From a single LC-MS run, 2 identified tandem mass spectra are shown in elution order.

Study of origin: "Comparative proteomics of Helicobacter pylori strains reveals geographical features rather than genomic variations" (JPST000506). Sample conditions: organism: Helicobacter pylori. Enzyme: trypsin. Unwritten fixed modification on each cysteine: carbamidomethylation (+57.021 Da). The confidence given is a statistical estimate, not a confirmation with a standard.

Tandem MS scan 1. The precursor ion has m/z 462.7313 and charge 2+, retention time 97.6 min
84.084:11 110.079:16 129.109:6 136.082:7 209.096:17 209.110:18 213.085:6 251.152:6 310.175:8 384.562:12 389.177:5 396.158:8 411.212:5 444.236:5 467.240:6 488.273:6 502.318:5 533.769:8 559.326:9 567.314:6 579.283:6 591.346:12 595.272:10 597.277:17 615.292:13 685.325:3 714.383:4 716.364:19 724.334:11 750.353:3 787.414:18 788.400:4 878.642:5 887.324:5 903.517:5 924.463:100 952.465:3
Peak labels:
- b2, 209.110
- y2, 310.175
- y3, 411.212
- b6-H2O, 597.277
- b6, 615.292
- y6, 716.364
- y7, 787.414
- p, 924.463
Plausible peptides:
- HAFSATYK	90%
PTMs: none
Monoisotopic mass: 923.4501 Da
Precursor mass error: -2.2 ppm
Cleavages seen: 4 of 7
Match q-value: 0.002
Measured neutral mass: 923.448 Da
Order not fixed by the main ion series: F3-A5, Y7-K8

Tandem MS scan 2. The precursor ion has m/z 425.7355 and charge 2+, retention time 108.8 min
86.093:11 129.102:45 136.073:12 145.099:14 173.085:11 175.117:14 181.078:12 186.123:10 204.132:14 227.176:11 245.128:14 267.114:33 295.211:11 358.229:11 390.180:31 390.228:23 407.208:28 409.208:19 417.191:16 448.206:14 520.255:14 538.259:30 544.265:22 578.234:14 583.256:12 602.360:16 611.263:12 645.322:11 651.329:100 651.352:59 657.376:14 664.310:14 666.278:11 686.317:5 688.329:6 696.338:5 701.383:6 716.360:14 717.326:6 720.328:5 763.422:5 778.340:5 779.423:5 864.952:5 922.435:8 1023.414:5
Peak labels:
- y1-H2O, 129.102
- b3-H2O, 295.211
- y6++, 390.228
- y3, 409.208
- y4-H2O, 520.255
- y4, 538.259
- y5, 651.329
- y6, 779.423
Plausible peptides:
- AKIEFDK	90%
PTMs: none
Monoisotopic mass: 849.4596 Da
Precursor mass error: -3.7 ppm
Cleavages seen: 4 of 6
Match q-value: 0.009
Measured neutral mass: 849.456 Da
Order not fixed by the main ion series: F5-K7